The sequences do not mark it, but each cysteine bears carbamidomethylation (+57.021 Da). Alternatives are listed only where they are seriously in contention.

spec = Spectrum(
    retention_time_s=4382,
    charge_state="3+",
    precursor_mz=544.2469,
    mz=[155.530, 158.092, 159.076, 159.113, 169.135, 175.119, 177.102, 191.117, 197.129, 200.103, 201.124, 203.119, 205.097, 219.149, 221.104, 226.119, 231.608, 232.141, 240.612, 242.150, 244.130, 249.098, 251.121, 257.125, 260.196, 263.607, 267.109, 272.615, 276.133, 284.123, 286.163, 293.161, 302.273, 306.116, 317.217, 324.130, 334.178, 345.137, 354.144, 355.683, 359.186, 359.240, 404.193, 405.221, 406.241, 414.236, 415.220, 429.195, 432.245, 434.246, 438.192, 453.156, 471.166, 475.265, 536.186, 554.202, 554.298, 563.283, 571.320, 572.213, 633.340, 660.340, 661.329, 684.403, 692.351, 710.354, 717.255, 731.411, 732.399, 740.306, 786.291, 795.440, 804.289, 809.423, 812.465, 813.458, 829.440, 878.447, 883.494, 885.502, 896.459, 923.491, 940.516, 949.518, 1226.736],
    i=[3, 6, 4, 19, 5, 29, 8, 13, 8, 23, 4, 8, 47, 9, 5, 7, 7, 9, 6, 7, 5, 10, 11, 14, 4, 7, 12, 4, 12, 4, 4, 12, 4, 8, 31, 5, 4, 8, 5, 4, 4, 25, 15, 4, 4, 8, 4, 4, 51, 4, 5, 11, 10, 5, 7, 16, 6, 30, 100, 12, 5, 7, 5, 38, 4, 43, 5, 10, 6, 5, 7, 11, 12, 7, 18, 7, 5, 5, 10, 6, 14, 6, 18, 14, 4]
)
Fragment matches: 260.20 [y2], 317.22 [y3], 159.11 [y3²⁺], 432.25 [y4], 563.28 [y5], 710.35 [y6], 355.68 [y6²⁺], 809.42 [y7], 896.46 [y8], 267.11 [b2], 324.13 [b3], 471.17 [b4], 572.21 [b5], 414.24 [y4-H2O], 415.22 [y4-NH3], 878.45 [y8-H2O], 249.10 [b2-H2O], 306.12 [b3-H2O], 453.16 [b4-H2O], 554.20 [b5-H2O], 804.29 [b7-H2O], 334.18 [int(SVF)]
Leading candidate: EHGM[+15.9949]TYSVFMN[+0.9840]GLK, firm
Modified residues: oxidation on M4 and deamidation on N11 | Calculated monoisotopic mass: 1629.7167 Da | Precursor error: +1.3 ppm | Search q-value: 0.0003 | Observed mass: 1629.719 Da | Order not shown by the fragments: E1-H2, L13-K14

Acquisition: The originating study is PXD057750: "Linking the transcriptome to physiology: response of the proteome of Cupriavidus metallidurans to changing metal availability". The origin of the sample is Cupriavidus metallidurans CH34. Experimental condition: medium: Tris-buffered mineral salt medium with sodium gluconate. Digested with trypsin. Setup: Orbitrap Exploris 480, HCD.